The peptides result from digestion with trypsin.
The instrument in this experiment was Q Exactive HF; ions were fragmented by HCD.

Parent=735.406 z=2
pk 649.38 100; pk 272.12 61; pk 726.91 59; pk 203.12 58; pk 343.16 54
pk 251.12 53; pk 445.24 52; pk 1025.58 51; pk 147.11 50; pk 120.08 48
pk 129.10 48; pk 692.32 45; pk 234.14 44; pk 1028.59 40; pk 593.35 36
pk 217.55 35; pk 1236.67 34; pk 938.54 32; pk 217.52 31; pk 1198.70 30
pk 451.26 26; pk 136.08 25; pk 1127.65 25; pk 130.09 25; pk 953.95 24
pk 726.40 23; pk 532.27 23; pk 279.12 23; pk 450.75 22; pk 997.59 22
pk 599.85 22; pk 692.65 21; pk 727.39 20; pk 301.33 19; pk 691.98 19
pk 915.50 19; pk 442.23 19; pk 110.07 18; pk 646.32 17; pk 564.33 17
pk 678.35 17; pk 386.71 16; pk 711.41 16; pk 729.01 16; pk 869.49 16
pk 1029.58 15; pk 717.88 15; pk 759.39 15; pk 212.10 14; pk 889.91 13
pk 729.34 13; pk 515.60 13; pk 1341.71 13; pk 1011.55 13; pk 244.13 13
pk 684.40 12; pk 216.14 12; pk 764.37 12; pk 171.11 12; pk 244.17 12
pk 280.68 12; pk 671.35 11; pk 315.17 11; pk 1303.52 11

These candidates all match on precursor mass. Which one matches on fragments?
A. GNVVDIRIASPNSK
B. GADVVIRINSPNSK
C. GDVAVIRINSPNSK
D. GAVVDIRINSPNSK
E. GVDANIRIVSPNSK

Option C. Looking at matched b and y ions, we get 7 for A, 16 for B, 19 for C, 13 for D and 14 for E.

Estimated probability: 0.99
Assigned peaks: 129.10 = y1-H2O, 130.09 = y1-NH3, 147.11 = y1, 171.11 = int VA, 212.10 = int PN, 216.14 = y2-H2O, 234.14 = y2, 244.13 = a3, 272.12 = b3, 315.17 = a4, 343.16 = b4, 442.23 = b5, 445.24 = y4, 532.27 = y5, 564.33 = y10²⁺, 599.85 = y11²⁺, 646.32 = y6, 649.38 = y12²⁺, 711.41 = b7, 726.40 = parent-H2O²⁺, 915.50 = y8, 938.54 = b9, 1011.55 = y9-NH3, 1025.58 = b10, 1028.59 = y9, 1127.65 = y10, 1198.70 = y11, 1236.67 = b12